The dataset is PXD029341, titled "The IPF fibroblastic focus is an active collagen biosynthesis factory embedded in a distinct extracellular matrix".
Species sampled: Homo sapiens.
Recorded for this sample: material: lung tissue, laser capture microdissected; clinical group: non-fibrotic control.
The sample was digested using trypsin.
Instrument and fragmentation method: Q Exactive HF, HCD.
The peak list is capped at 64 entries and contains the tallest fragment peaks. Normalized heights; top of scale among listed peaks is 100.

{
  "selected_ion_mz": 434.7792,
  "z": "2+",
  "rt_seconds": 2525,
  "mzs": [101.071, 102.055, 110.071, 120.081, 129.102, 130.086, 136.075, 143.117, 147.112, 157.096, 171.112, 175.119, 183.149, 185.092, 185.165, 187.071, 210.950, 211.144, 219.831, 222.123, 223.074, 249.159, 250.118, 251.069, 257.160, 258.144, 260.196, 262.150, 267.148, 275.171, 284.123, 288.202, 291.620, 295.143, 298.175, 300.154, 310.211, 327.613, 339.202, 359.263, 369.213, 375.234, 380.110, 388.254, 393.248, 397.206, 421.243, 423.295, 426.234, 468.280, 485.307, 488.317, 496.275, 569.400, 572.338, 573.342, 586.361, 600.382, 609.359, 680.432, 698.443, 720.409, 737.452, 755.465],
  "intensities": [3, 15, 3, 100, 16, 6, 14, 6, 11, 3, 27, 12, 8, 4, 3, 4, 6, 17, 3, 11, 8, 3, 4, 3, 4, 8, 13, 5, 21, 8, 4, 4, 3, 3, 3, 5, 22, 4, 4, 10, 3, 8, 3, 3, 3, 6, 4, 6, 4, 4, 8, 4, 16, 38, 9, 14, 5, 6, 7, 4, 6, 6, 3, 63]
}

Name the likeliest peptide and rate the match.
IGEPLVLK
Estimated confidence: 99%

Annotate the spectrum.
755.47: y7, 569.40: y5, 171.11: b2, 310.21: int(PLV), 129.10: y1-H2O, 102.06: Imm-E, 260.20: y2, 147.11: y1, 359.26: y3, 609.36: b6, 130.09: y1-NH3, 423.30: int(PLVL), 397.21: b4, 143.12: a2, 698.44: y6, 300.15: b3, 680.43: y6-H2O, 284.12: int(GEP), 737.45: y7-H2O, 369.21: a4

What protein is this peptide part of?
Advanced glycosylation end product-specific receptor (AGER, Q15109), residues 30 to 37.

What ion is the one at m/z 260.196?
m/z 260.196 is labelled y2, which refers to the last 2 residues (LK), charge 1+.

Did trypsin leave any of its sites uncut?
There are none.